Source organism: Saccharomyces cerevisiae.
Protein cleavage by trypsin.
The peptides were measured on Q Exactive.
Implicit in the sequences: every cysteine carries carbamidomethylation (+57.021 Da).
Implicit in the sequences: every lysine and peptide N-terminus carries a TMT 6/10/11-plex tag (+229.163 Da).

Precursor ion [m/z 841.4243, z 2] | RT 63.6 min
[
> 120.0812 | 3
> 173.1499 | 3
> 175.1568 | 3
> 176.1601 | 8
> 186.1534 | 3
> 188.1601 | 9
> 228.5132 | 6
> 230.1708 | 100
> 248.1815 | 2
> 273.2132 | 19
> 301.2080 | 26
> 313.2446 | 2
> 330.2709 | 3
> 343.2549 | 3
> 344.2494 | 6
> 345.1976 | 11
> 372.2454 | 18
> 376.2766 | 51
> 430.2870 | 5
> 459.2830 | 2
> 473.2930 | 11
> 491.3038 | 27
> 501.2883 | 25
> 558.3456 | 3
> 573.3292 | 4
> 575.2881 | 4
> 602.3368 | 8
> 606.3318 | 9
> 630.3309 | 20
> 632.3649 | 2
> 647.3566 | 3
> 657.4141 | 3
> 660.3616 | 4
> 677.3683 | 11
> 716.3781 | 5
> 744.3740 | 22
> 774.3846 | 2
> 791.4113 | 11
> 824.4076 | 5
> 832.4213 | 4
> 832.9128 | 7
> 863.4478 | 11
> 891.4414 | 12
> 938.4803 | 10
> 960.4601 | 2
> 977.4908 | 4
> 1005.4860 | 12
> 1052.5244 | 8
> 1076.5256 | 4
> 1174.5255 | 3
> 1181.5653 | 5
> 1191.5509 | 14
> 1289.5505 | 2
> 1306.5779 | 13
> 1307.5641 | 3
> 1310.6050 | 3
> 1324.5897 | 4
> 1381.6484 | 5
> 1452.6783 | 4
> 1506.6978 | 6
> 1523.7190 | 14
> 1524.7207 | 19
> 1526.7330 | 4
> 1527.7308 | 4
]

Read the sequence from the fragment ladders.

A neutral mass of 1680.834 Da follows from the precursor at m/z 841.4243 with charge 2+.

y series read C-terminus first; origin at water plus a proton (19.018):
y1 376.2766: +357.2588 = K(+229.16)
y2 491.3038: +115.0272 = D
y3 606.3318: +115.0280 = D
y4 677.3683: +71.0365 = A
y5 791.4113: +114.0430 = N
y6 938.4803: +147.0690 = F
y7 1052.5244: +114.0441 = N
y8 1181.5653: +129.0409 = E
y9 1310.6050: +129.0397 = E
y10 1381.6484: +71.0434 = A
Beyond the last y ion, up to the whole peptide (MH+): 300.19 = A with the terminal +229.16

Take a proton (1.007) as the start and read the b series from the N-terminus:
b1 301.2080: +300.2007 = A with the terminal +229.16
b2 372.2454: +71.0374 = A
b3 501.2883: +129.0429 = E
b4 630.3309: +129.0426 = E
b5 744.3740: +114.0431 = N
b6 891.4414: +147.0674 = F
b7 1005.4860: +114.0446 = N
b8 1076.5256: +71.0396 = A
b9 1191.5509: +115.0253 = D
b10 1306.5779: +115.0270 = D
What is left from the last b ion to MH+ less water: 357.25 = K(+229.16)

The matching sequence is AAEENFNADDK, which has a calculated mass of 1680.836 Da.

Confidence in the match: 99%
Peaks accounted for: 120.0812 -> imm(F), 230.1708 -> tag ion, 273.2132 -> a1, 301.2080 -> b1, 344.2494 -> a2, 372.2454 -> b2, 376.2766 -> y1, 473.2930 -> a3, 491.3038 -> y2, 501.2883 -> b3, 602.3368 -> a4, 606.3318 -> y3, 630.3309 -> b4, 677.3683 -> y4, 716.3781 -> a5, 744.3740 -> b5, 774.3846 -> y5-NH3, 791.4113 -> y5, 832.4213 -> parent-H2O²⁺, 832.9128 -> parent-NH3²⁺, 863.4478 -> a6, 891.4414 -> b6, 938.4803 -> y6, 977.4908 -> a7, 1005.4860 -> b7, 1052.5244 -> y7, 1076.5256 -> b8, 1174.5255 -> b9-NH3, 1181.5653 -> y8, 1191.5509 -> b9, 1289.5505 -> b10-NH3, 1306.5779 -> b10, 1310.6050 -> y9, 1381.6484 -> y10